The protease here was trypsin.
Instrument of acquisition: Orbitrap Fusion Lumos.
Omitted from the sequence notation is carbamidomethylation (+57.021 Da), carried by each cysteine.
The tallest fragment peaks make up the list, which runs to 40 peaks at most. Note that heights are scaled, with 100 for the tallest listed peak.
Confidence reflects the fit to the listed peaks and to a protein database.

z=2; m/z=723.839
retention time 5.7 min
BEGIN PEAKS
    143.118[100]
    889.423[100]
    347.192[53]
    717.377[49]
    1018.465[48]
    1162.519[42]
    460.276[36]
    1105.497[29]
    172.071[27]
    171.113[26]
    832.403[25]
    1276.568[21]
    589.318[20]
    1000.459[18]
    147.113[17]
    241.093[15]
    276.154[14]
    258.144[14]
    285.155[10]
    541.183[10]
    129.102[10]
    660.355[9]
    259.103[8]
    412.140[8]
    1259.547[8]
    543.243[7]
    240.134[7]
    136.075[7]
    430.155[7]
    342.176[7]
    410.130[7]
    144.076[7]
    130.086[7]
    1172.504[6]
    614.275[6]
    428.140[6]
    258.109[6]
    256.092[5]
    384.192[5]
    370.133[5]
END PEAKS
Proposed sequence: GINGSEGDGAEIAEK, high, 99%
PTMs: none
Monoisotopic mass: 1445.6634 Da
Bond coverage: 13 of 14
Marked peaks:
BEGIN PEAKS
    143.118[100] a2
    889.423[100] y9
    347.192[53] y3
    717.377[49] y7
    1018.465[48] y10
    1162.519[42] y12
    460.276[36] y4
    1105.497[29] y11
    172.071[27] internal NG
    171.113[26] b2
    832.403[25] y8
    1276.568[21] y13
    589.318[20] y5
    1000.459[18] y10-H2O
    147.113[17] y1
    241.093[15] internal NGS-H2O
    276.154[14] y2
    258.144[14] y2-H2O
    285.155[10] b3
    541.183[10] unknown
    129.102[10] y1-H2O
    660.355[9] y6
    259.103[8] internal NGS
    412.140[8] unknown
    1259.547[8] y13-NH3
    543.243[7] unknown
    240.134[7] unknown
    136.075[7] unknown
    430.155[7] unknown
    342.176[7] b4
    410.130[7] unknown
    144.076[7] internal NG-CO
    130.086[7] y1-NH3
    1172.504[6] unknown
    614.275[6] unknown
    428.140[6] unknown
    258.109[6] internal GAE
    256.092[5] unknown
    384.192[5] unknown
    370.133[5] unknown
END PEAKS